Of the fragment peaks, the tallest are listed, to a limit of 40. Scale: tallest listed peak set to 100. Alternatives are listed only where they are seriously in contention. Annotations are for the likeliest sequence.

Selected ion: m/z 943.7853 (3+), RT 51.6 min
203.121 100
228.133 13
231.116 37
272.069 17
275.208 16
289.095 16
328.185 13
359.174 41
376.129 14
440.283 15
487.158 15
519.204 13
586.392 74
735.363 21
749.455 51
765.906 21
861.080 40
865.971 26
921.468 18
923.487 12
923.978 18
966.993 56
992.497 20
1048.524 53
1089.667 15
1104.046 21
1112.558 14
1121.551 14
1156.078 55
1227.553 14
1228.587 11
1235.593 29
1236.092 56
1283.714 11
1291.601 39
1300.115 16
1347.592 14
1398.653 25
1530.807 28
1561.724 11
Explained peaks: 203.121 a2; 586.392 y5; 1236.092 y21^2; 966.993 y17^2; 1156.078 y20^2; 1048.524 y18^2; 749.455 y6; 359.174 b3; 1291.601 y22-NH3^2; 231.116 b2; 1530.807 y13; 865.971 y15^2; 1104.046 y19-NH3^2; 765.906 y13^2; 289.095 internal QC(cam); 275.208 y2; 1300.115 y22^2; 440.283 internal PTLK; 1089.667 y9; 376.129 internal QC(cam)S; 1112.558 y19^2; 519.204 b4; 228.133 internal VQ; 923.487 y16^2
Possible sequences:
  MVQC(cam)SQYSDSISC(cam)GHNIIYPTLKK (0.99)
Modifications: carbamidomethylation on C4 and carbamidomethylation on C13
Elemental formula: C121H193N33O39S3
Error: +1.6 ppm
Cleavages seen: 13 of 23
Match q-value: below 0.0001
Protein match: Uncharacterized protein (A0A7M7Q3P4)
Residues: 1282-1305
Taxon: Nasonia vitripennis
Observed mass: 2828.334 Da

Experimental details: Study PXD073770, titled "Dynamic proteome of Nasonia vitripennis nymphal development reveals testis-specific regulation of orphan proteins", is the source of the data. Sample origin: Nasonia vitripennis. Enzyme used for proteolysis: trypsin. What were the spectra measured on? Q Exactive HF.